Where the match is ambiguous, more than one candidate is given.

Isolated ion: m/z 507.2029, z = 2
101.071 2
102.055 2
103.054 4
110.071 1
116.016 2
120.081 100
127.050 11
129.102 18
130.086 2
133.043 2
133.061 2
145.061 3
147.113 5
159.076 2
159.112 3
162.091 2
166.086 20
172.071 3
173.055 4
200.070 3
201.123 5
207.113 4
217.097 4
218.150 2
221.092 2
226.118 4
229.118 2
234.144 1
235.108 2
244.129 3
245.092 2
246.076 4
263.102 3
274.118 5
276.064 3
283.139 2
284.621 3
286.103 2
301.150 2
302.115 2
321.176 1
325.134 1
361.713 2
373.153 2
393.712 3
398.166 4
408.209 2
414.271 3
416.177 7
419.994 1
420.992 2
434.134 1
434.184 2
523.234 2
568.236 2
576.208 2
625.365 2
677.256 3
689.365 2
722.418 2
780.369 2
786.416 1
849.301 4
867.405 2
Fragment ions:
m/z 120.081: F immonium
m/z 133.043: C(cam) immonium
m/z 145.061: a2
m/z 159.076: TG internal
m/z 166.086: y1
m/z 172.071: GN internal
m/z 173.055: b2
m/z 244.129: DK internal
m/z 263.102: y2-17
m/z 276.064: DC[Carbamidomethyl] internal
m/z 283.139: b3-18
m/z 301.150: b3
m/z 398.166: b4-18
m/z 416.177: b4
m/z 434.134: DC[Carbamidomethyl]TG internal
m/z 576.208: b5
m/z 677.256: b6
Peptide: GDKDC[Carbamidomethyl]TGNF - near certain
PTMs: carbamidomethylation on C5
Molecular formula: C40H60N12O17S
Theoretical neutral mass: 1012.3920 Da
Share of listed intensity explained: 54%
Measured neutral mass: 1012.391 Da
Cleavage: one end was not made by the enzyme
Order not shown by the fragments: G1-D2, G7-N8

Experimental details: The sample comes from Rattus norvegicus. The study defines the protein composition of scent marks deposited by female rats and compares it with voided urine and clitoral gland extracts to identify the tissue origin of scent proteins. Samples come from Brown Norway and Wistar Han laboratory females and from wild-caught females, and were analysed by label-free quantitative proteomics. Conditions of this sample: method: nanoLC-MS/MS, data-dependent acquisition, label-free. Digestion: trypsin.